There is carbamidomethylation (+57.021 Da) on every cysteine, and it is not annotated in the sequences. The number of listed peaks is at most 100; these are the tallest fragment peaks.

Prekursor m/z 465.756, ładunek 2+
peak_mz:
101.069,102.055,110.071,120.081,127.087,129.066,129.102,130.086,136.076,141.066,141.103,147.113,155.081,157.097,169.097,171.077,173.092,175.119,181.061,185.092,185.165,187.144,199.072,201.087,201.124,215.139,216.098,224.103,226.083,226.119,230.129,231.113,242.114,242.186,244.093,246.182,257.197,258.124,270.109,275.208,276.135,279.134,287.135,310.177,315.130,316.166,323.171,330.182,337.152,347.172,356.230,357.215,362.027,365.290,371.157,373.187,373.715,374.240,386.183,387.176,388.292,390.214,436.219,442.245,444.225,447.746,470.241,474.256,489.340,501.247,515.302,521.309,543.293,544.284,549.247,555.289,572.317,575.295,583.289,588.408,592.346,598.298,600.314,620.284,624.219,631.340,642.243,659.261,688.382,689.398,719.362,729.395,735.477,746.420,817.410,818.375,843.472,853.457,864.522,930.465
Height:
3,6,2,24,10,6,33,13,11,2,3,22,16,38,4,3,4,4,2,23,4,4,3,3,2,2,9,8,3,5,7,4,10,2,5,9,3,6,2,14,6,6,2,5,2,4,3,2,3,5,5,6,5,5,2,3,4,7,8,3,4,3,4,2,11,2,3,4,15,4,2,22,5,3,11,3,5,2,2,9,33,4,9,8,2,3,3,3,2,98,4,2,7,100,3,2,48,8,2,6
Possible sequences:
- SPGPAFQVK - very high
Modified residues: none | Calculated mass: 929.4971 Da | Bonds covered: 8 of 8 | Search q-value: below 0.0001 | Source protein: Uncharacterized protein (g.16029, A0A1B6GEX7) | Protein positions: 147-155 | Precursor neutral mass: 929.497 Da | Residues whose order the peaks leave open: none
Labelled peaks:
- 746.420: y7
- 689.398: y6
- 843.472: y8
- 157.097: a2
- 129.102: y1-H2O
- 592.346: y5
- 120.081: imm F
- 185.092: b2
- 521.309: y4
- 147.113: y1
- 155.081: int. PG
- 130.086: y1-NH3
- 444.225: int. PAFQ
- 127.087: int. PG-CO
- 242.114: b3
- 246.182: y2
- 224.103: b3-H2O
- 374.240: y3
- 276.135: int. FQ
- 357.215: y3-NH3
- 543.293: int. PAFQV
- 226.119: int. GPA
- 356.230: y3-H2O
- 347.172: int. AFQ
- 169.097: int. PA
- 598.298: int. PGPAFQ
- 316.166: int. PAF
- 373.715: y7(2+)
- 141.103: int. PA-CO
- 470.241: int. PGPAF
- 323.171: int. PGPA
- 373.187: int. GPAF
- 729.395: y7-NH3

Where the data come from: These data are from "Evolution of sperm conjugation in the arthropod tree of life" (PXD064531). Spermatostyles microdissected from seminal vesicles, sperm removed, solubilised in Laemmli buffer, separated by SDS-PAGE into 4 slices, in-gel trypsin digestion; nanoLC C18 90 min gradient on Orbitrap Fusion Lumos, data-dependent top-20 CID MS/MS. Sample conditions: organism: Cuerna striata; material: spermatostyles (pooled from several males); extract: SDS-PAGE gel slice, in-gel tryptic digest; fraction: gel slice 2. Digestion was done with trypsin. Note that the instrument was Orbitrap Fusion Lumos.